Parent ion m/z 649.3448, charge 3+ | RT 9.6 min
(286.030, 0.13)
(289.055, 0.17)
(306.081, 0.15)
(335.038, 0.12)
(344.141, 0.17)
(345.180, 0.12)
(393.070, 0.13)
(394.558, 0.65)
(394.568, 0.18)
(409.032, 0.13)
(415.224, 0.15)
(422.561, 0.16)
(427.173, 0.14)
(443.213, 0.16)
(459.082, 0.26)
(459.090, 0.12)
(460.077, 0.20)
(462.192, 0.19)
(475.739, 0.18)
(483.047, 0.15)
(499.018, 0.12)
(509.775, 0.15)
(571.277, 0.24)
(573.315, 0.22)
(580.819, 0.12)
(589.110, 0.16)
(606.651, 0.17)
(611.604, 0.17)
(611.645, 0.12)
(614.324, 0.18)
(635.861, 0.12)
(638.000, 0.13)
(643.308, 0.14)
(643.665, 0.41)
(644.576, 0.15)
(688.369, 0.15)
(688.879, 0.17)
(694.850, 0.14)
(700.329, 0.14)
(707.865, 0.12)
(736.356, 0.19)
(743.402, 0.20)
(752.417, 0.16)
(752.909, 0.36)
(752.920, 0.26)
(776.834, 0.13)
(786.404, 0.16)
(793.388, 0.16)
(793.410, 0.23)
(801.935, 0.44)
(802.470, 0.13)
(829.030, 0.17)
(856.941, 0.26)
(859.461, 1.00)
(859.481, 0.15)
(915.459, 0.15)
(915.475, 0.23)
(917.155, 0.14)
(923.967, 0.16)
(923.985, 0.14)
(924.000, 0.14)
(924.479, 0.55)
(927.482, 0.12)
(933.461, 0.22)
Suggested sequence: VEDVQSKVKGNTEGLQKS, 99%
PTMs: none | Monoisotopic mass: 1945.0116 Da | Intensity explained: 36% | Backbone bonds with an ion: 9 of 17 | From protein: Apolipoprotein A-IV (Apoa4, P06728) | Protein's organism: Mus musculus | Order not fixed by the main ion series: S6-K7, V8-K9, G10-E13, G14-Q16, K17-S18
Assigned peaks: 859.461 y16++, 801.935 y15++, 643.665 prec-NH3+++, 752.920 y14++ iso1, 856.941 b16++, 571.277 b5, 933.461 y9, 743.402 y14-H2O++, 344.141 b3, 786.404 b7, 443.213 b4, 752.417 y14++, 688.369 y13++, 915.459 y9-H2O, 923.985 y17++, 580.819 y11++, 635.861 y12-H2O++, 707.865 b13++, 345.180 y3-NH3

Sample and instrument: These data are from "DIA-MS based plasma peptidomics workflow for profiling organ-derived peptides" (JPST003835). Taxonomy: Mus musculus. The sample: material: plasma; extract: endogenous peptide extract. Digestion: none; peptides measured without protease treatment. Instrument used: timsTOF HT.